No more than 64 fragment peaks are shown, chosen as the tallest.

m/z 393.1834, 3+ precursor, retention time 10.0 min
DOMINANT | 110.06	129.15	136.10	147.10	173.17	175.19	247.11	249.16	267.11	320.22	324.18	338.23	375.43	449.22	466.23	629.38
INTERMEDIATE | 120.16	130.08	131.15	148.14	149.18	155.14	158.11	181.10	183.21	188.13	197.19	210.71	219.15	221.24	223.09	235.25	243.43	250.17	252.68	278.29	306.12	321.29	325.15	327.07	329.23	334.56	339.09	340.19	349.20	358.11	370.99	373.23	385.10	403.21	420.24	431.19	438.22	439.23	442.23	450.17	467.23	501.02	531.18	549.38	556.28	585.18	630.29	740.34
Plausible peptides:
  EHGPQYQYR, 99%
Modifications: none; Formula: C52H72N16O16; Intensity explained: 45%; Cleavages seen: 6 of 8; From protein: Signal-induced proliferation-associated 1-like protein 3 (SIPA1L3, O60292); Observed mass: 1176.528 Da
Peak identities:
- y1, 175.19
- y2, 338.23
- y3, 466.23
- y4, 629.38
- b2, 267.11
- b3, 324.18
- b5, 549.38
- y1-NH3, 158.11
- y2-H2O, 320.22
- y3-NH3, 449.22
- y5-NH3, 740.34
- b2-H2O, 249.16
- b3-H2O, 306.12
- b4-H2O, 403.21
- immonium H, 110.06
- immonium Y, 136.10
- y3-NH3 iso1, 450.17
- y3 iso1, 467.23
- y4 iso1, 630.29

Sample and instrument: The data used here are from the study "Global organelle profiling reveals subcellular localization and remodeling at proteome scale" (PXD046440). Organisms in this study: Homo sapiens and Human coronavirus OC43. The sample: strain: HEK293; material: cells. The protein sample was treated with trypsin for digestion. The mass spectrometer used was Orbitrap Fusion Lumos, with HCD as the fragmentation method. Fragment m/z values are accurate only to about 0.5.